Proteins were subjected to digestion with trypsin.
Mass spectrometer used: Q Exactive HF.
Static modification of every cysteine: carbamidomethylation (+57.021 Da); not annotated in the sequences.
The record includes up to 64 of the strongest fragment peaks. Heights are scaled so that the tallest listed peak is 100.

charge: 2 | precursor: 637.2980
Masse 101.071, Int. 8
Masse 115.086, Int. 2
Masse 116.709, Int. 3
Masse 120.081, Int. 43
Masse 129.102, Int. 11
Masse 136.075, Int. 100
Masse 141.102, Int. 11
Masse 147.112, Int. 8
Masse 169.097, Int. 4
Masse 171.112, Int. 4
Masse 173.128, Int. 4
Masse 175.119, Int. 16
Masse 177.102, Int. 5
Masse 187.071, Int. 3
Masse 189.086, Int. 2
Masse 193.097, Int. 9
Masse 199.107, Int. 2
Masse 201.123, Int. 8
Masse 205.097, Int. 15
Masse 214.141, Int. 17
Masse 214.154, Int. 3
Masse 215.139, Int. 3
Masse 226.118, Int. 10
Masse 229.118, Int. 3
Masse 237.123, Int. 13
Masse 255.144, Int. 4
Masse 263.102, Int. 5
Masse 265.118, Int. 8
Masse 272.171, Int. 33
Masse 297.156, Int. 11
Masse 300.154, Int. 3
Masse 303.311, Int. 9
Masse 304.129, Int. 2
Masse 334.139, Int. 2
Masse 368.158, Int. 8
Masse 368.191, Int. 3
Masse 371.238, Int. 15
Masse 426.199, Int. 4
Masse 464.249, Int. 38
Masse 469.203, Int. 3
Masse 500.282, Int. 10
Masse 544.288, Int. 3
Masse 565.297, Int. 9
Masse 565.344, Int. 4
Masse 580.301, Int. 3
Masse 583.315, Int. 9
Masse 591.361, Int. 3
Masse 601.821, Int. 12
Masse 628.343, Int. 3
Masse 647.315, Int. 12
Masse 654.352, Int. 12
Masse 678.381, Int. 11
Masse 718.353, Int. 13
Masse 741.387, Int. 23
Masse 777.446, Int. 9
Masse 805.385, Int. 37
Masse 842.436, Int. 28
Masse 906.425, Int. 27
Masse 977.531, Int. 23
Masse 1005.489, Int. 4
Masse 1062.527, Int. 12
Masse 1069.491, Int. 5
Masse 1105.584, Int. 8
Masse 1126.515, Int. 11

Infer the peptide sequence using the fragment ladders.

Neutral mass 1272.581 Da (precursor m/z 637.2980, 2+).

y ladder, read from the C-terminal end, beginning with water plus a proton (19.018):
y1 175.119: +156.101 = R
y2 272.171: +97.052 = P
y3 371.238: +99.067 = V
y4 500.282: +129.044 = E
y5 647.315: +147.033 = M(+15.99)
y6 718.353: +71.038 = A
y7 805.385: +87.032 = S
y8 906.425: +101.040 = T
y9 1069.491: +163.066 = Y
y10 1126.515: +57.024 = G
Last y -> MH+ (whole peptide): 147.07 = F

b series, read from the N-terminus, beginning at a proton (1.007):
b2 205.097: +204.090 = perhaps F + G (order unknown)
b3 368.158: +163.061 = Y
b4 469.203: +101.045 = T

The match is FGYTSAM(+15.99)EVPR (calculated mass 1272.581 Da).

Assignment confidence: 99%
Annotated peaks: 175.12 [y1], 272.17 [y2], 371.24 [y3], 500.28 [y4], 647.32 [y5], 718.35 [y6], 805.39 [y7], 906.43 [y8], 1069.49 [y9], 1126.52 [y10], 205.10 [b2], 368.16 [b3], 469.20 [b4], 255.14 [y2-17], 583.32 [y5-64], 654.35 [y6-64], 741.39 [y7-64], 842.44 [y8-64], 1005.49 [y9-64], 177.10 [a2], 189.09 [internal-TS], 201.12 [internal-EV-28], 229.12 [internal-EV], 237.12 [internal-YT-28], 265.12 [internal-YT], 120.08 [Imm-F], 136.08 [Imm-Y]
Probable second peptide in the scan: APQAEVLTPGYK, 2+, precursor 637.34. Ions: 147.11 [y1], 169.10 [b2], 297.16 [b3], 368.19 [b4], 464.25 [y4], 565.30 [y5], 678.38 [y6], 777.45 [y7], 977.53 [y9], 1105.58 [y10]